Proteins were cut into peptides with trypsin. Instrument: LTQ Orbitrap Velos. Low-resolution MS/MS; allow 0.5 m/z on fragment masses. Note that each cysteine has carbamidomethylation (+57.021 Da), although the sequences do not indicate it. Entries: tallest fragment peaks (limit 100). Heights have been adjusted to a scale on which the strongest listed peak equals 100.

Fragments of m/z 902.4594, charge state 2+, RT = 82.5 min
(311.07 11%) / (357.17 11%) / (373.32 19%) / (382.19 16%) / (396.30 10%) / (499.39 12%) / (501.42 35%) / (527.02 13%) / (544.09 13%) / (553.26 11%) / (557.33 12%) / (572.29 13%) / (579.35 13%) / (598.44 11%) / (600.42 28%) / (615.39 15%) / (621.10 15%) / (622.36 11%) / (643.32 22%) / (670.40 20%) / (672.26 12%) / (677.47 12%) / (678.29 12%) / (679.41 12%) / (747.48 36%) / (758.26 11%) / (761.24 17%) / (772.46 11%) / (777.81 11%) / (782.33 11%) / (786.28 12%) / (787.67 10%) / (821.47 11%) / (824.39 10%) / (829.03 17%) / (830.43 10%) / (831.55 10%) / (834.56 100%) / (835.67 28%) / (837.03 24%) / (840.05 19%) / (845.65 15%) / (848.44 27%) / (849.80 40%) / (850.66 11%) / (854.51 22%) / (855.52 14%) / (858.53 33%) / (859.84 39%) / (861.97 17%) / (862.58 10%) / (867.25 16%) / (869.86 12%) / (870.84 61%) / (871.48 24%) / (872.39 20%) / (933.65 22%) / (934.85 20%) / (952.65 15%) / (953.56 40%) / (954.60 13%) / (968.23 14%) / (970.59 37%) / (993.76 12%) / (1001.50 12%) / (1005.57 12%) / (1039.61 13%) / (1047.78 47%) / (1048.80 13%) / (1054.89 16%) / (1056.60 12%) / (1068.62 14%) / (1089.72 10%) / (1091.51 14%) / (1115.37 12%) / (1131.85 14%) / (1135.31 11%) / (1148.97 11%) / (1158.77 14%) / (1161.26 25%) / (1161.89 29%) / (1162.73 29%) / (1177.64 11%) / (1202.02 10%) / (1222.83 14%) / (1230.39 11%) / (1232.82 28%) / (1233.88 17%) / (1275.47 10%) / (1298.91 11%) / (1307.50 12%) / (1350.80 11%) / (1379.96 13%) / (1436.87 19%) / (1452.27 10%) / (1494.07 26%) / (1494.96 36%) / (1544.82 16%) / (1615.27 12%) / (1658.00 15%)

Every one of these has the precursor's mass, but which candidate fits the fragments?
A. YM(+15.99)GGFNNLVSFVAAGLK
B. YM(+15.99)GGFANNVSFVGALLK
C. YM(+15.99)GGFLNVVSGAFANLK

Choice B, YM(+15.99)GGFANNVSFVGALLK. Count of matched b and y ions: 10 for A, 19 for B and 10 for C.

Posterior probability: 0.99
Peak assignments: y3 at 373.32, y5 at 501.42, y6 at 600.42, y7 at 747.48, y8 at 834.56, y9 at 933.65, y10 at 1047.78, y11 at 1161.89, y12 at 1232.82, y13 at 1379.96, y14 at 1436.87, y15 at 1494.07, b2 at 311.07, b5 at 572.29, b6 at 643.32, b8 at 871.48, b9 at 970.59, b15 at 1544.82, b16 at 1658.00, a6 at 615.39, y8 M+1 at 835.67, y10 M+1 at 1048.80, y12 M+1 at 1233.88